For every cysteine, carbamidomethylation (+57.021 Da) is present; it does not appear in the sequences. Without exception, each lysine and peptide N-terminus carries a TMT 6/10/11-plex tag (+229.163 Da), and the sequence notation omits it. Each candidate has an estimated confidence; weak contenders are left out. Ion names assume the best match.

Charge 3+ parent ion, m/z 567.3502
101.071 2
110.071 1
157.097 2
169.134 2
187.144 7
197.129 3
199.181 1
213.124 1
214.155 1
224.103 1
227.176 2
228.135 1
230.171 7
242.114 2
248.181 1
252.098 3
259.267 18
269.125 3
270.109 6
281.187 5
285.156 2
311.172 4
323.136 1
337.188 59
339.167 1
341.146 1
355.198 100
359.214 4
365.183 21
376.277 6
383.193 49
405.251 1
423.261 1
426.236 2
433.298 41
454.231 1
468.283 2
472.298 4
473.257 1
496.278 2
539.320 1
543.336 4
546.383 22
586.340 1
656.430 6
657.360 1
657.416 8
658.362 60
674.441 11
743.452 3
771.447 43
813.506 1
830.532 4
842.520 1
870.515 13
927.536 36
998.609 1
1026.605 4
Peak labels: y_1 +K 376.277 | y_2 +G 433.298 | y_3 +L 546.383 | y_4 +Q 674.441 | y_6 +GV 830.532 | b_1 +E 359.214 | b_2 +I 472.298 | b_3 +A 543.336 | b_4 +D 658.362 | b_5 +I 771.447 | b_6 +V 870.515 | b_7 +G 927.536 | b_8 +V 1026.605 | y_4-H2O 656.430 | y_4-NH3 657.416 | y_6-NH3 813.506 | a_5 743.452 | a_6 842.520 | a_8 998.609 | int VG 157.097 | int VQ 228.135 | int GVQ 285.156 | immonium Q 101.071 | intact tag 230.171
Peptide call: EIADIVGVQLGK, probability 99%
Monoisotopic mass: 1699.0286 Da; Explained intensity: 48%; Bond coverage: 11 of 11; Protein match: Ribose-phosphate pyrophosphokinase (prs, P14193); Residues: 24-35; Measured neutral mass: 1699.029 Da

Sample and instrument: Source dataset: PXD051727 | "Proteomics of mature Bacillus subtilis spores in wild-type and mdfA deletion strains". Biological source: Bacillus subtilis PY79. Conditions of this sample: strain: PY79; material: mature spores; extract: high pH reversed-phase peptide fraction; fraction: 5. Protein cleavage by trypsin. The measurements were made on Orbitrap Fusion.